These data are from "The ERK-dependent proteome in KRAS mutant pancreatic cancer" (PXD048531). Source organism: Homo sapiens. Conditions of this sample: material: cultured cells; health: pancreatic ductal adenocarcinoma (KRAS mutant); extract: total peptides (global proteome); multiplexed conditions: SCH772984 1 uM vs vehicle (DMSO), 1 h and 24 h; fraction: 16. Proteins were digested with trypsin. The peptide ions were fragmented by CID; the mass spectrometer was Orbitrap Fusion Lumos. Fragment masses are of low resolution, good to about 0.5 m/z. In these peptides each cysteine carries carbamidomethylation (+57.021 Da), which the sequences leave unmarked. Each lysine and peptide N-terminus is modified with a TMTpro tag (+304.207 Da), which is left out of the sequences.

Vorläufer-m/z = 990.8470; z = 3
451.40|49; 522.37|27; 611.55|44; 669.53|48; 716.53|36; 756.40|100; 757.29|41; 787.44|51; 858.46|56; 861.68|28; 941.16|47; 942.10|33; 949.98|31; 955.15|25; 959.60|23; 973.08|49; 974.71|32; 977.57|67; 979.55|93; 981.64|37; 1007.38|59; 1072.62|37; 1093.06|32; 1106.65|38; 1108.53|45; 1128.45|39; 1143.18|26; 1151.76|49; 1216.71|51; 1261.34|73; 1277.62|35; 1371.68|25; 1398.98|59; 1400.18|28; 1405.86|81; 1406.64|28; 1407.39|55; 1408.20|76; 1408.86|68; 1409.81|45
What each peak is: y1 +K = 451.40, y2 +A = 522.37, y3 +F = 669.53, y4 +S = 756.40, y6 +NH = 1007.38, y7 +V = 1106.65, y13(2+) = 949.98, y17(2+) = 1128.45, b4 = 716.53, b5 +A = 787.44, b6 +A = 858.46, b7 +T = 959.60, b8 +I = 1072.62, b17(2+) = 1108.53, b18(2+) +S = 1151.76, y12-17(2+) = 861.68, y4 13C = 757.29
Top candidate: LANLAATICSWEDDVNHSFAK
P(correct): 99%
Mods: only the fixed ones
Molecular formula: C119[13C]14H206N30[15N]4O40S
Theoretical neutral mass: 2969.5202 Da
Precursor error: -0.4 ppm
Matched intensity: 41%
Bonds covered: 11 of 20
Neutral mass: 2969.519 Da
Order not shown by the fragments: L1-L4, C9-D14, N16-H17